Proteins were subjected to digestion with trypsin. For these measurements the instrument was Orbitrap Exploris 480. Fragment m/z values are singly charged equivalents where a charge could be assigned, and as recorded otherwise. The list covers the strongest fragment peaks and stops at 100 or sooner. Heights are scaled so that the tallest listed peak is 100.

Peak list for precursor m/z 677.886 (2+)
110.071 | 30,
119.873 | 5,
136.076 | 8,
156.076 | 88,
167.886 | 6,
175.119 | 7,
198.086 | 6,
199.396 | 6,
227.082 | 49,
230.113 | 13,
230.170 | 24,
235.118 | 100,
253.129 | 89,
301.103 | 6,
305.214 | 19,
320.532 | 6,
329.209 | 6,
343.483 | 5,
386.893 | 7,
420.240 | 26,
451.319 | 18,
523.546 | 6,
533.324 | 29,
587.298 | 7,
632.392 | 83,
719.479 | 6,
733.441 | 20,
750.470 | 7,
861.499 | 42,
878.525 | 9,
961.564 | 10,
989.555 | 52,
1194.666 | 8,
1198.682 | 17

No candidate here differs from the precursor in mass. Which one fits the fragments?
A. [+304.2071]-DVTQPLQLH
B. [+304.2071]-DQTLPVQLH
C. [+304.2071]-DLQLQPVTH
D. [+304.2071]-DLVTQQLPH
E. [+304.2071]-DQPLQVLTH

Option: D; peptide: [+304.2071]-DLVTQQLPH. b and y ions with a match: 2 for A, 2 for B, 3 for C, 8 for D and 2 for E.

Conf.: 99%
Fragment assignments: y1 = 156.076; y2 = 253.129; b1 = 420.240; b2 = 533.324; b3 = 632.392; b4 = 733.441; b5 = 861.499; b6 = 989.555; y2-H2O = 235.118; a6 = 961.564; internal TQ = 230.113; imm H = 110.071; intact tag = 305.214